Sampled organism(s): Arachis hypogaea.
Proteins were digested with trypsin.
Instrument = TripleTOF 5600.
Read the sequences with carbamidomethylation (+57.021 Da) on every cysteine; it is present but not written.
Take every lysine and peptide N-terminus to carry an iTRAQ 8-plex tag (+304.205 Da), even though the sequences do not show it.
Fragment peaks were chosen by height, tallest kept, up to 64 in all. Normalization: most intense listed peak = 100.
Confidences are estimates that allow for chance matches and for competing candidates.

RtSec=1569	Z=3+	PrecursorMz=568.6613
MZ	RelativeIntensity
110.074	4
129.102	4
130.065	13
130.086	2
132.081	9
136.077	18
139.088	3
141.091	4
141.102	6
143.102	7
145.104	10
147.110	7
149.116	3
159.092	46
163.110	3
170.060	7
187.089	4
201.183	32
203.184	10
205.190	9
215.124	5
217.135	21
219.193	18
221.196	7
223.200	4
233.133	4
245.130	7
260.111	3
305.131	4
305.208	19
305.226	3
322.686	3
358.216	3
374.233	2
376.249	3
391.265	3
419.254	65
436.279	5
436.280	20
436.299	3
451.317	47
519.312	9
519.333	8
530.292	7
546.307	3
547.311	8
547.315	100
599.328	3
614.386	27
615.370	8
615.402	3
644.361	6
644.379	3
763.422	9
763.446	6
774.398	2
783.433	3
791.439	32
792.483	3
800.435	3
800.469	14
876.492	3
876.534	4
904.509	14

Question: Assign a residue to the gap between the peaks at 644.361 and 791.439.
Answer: The residue matching the gap of 147.078 is phenylalanine (F), residue mass 147.068.

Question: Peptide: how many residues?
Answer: 8 residues.

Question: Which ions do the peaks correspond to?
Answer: [(547.315, "b2"), (419.254, "b1"), (451.317, "y1"), (159.092, "immonium W"), (791.439, "b4"), (614.386, "y2"), (217.135, "int PF-CO"), (136.077, "immonium Y"), (904.509, "b5"), (800.469, "y3"), (519.312, "a2"), (245.130, "int PF"), (530.292, "b2-NH3"), (644.361, "b3"), (391.265, "a1"), (783.433, "y3-NH3"), (774.398, "b4-NH3")]

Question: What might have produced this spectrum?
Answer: NQPFIWYK
Est. probability: 99%

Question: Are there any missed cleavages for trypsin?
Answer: Zero.

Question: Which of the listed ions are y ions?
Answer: y1, y2 and y3.

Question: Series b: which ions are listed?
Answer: b1, b2, b3, b4 and b5.

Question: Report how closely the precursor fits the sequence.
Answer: By calculation the m/z is 568.6625, which means an error of -2.1 ppm.